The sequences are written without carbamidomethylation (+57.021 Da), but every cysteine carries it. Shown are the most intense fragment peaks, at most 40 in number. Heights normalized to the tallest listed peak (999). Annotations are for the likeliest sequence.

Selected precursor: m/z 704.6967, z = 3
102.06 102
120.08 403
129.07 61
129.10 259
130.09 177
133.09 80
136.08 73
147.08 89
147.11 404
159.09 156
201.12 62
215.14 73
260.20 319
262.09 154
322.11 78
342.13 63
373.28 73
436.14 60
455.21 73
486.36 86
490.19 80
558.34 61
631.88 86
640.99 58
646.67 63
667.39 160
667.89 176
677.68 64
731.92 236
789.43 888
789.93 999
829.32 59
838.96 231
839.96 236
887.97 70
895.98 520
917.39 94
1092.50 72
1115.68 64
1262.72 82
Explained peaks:
ion	m/z
y1	147.11
y2	260.20
y3	373.28
y4	486.36
y10	1115.68
y10^2	558.34
y11^2	631.88
y12^2	667.39
y13^2	731.92
y14^2	789.43
y15^2	838.96
y16^2	895.98
y17^3	646.67
b3	322.11
b4	436.14
y1-18	129.10
y1-17	130.09
a2	147.08
SL internal	201.12
M[Oxidation]N internal	262.09
imm(E)	102.06
imm(F)	120.08
y12^2+i	667.89
y14^2+i	789.93
Putative peptide: SSM[Oxidation]NVDEAFSSLARDILLK, probable, 90%
Mods: oxidation on M3; Calculated monoisotopic mass: 2111.0569 Da; Precursor mass error: +5.4 ppm; Matched intensity: 80%; Bond coverage: 12 of 18; Source protein: Ras-related protein Rab-13 (RAB13, P51153); Protein positions: 154-172; Protein's organism: Homo sapiens; Observed mass: 2111.068 Da

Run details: Source organism: Homo sapiens. Conditions of this sample: method: Q Exactive, LC-MS/MS. Cleaved with trypsin. Fragmentation technique: HCD.